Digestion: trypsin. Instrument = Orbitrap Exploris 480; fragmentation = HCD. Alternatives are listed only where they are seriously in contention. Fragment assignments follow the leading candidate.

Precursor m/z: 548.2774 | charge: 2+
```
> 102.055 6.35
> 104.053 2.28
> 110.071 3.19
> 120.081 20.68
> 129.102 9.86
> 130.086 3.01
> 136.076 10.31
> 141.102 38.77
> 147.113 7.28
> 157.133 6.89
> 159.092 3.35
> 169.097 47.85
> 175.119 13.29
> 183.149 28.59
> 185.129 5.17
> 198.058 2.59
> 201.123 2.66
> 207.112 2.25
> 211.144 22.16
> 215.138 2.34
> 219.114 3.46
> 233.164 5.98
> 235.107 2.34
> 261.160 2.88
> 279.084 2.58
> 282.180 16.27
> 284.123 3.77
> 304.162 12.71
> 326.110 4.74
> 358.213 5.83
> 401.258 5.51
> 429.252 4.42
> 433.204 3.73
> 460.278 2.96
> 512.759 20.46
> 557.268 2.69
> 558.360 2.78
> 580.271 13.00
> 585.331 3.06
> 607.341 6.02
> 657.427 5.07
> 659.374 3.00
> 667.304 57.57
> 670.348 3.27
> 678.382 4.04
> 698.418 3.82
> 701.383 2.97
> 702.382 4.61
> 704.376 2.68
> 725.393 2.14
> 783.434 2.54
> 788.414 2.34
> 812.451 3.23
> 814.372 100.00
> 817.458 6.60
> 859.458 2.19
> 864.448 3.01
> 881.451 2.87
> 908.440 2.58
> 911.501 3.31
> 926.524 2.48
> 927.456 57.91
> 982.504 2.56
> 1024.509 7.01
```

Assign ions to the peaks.
175.119: y1+ | 304.162: y2+ | 433.204: y3+ | 580.271: y4+ | 667.304: y5+ | 814.372: y6+ | 927.456: y7+ | 1024.509: y8+ | 512.759: y8++ | 169.097: b2+ | 282.180: b3+ | 429.252: b4+ | 141.102: a2+ | 401.258: a4+ | 183.149: PL-CO internal | 207.112: FS-CO internal | 211.144: PL internal | 233.164: LF-CO internal | 235.107: FS internal | 261.160: LF internal | 358.213: PLF internal | 102.055: imm. E | 120.081: imm. F

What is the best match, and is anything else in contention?
APLFSFEER (firm)

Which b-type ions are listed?
b2, b3 and b4.

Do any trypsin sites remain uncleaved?
There are none.

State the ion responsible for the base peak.
The peak at m/z 814.372 is the ion y6+, which here means the last 6 residues (FSFEER), charge 1+.

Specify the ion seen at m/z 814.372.
m/z 814.372: y6+, the last 6 residues (FSFEER), charge 1+.